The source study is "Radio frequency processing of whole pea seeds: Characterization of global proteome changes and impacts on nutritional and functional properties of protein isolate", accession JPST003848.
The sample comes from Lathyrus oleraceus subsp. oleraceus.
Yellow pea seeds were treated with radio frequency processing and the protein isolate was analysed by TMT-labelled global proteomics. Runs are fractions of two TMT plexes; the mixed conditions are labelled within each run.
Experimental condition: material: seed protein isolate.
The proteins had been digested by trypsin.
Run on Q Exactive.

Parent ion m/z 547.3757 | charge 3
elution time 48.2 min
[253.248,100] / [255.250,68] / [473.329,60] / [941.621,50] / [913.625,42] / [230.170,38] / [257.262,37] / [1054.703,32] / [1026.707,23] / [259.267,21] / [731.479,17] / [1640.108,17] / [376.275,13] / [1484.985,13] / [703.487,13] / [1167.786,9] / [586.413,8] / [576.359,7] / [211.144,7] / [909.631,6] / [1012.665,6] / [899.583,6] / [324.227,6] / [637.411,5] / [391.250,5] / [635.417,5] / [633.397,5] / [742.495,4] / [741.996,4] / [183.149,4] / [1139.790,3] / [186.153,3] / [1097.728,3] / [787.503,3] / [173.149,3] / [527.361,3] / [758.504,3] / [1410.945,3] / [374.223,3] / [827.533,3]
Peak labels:
376.275  y1
473.329  y2
586.413  y3
909.631  y6
374.223  b2
731.479  b3
941.621  b5
1054.703  b6
1167.786  b7
703.487  a3
913.625  a5
1026.707  a6
1139.790  a7
1640.108  precursor
324.227  int(PLI)
230.170  cleaved tag
Possible peptides:
1) [TMT6plex]-SGK[TMT6plex]PLIIPK[TMT6plex] [0.99]
Modified residues: a TMT 6/10/11-plex tag on the N-terminus, a TMT 6/10/11-plex tag on K3 and a TMT 6/10/11-plex tag on K9; Elemental formula: C69[13C]12H141N14[15N]3O17; Calculated monoisotopic mass: 1639.1005 Da; Precursor error: +2.9 ppm; Intensity explained: 52%; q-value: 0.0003; Order taken from the database: S1-G2, P4-L5